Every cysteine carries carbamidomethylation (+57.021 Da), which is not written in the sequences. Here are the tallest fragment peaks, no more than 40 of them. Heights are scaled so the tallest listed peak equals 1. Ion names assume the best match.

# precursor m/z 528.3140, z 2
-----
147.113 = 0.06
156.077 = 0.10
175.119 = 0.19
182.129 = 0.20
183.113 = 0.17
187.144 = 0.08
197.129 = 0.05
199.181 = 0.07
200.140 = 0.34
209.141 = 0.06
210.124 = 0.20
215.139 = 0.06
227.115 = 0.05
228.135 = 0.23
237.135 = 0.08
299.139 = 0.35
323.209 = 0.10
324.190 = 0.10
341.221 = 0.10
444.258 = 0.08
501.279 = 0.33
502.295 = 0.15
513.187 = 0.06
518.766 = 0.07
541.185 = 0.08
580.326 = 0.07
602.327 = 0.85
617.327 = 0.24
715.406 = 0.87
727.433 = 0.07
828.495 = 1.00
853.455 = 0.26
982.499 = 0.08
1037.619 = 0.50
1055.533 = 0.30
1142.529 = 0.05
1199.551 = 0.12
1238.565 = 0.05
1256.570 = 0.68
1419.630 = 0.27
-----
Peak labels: {"y1 +R": 175.119, "y4 +PAT": 444.258, "y5 +G": 501.279, "y6 +T": 602.327, "y7 +I": 715.406, "y8 +I": 828.495, "b2 +QV": 228.135, "b3 +I": 341.221, "b2-H2O": 210.124, "b3-H2O": 323.209, "b3-NH3": 324.190, "a2": 200.140, "IT-CO internal": 187.144, "IT-H2O internal": 197.129, "IT internal": 215.139}
Candidates, best first: {"QVIITGPATR": "99%"}
Mods: none | Molecular formula: C46H82N14O14 | Calculated mass: 1054.6135 Da | Precursor mass error: -0.0 ppm | Taxon: Streptomyces rimosus

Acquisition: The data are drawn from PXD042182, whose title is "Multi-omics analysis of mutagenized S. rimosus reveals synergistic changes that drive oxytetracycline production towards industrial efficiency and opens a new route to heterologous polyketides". The sample was taken from Streptomyces rimosus subsp. rimosus. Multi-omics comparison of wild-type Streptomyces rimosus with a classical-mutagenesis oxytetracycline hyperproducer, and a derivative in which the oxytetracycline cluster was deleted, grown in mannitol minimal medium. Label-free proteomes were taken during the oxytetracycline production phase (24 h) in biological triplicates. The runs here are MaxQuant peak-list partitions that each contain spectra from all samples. Proteolysis: trypsin. Acquisition was done on Q Exactive HF. Note that fragments of known charge are reported as if singly charged.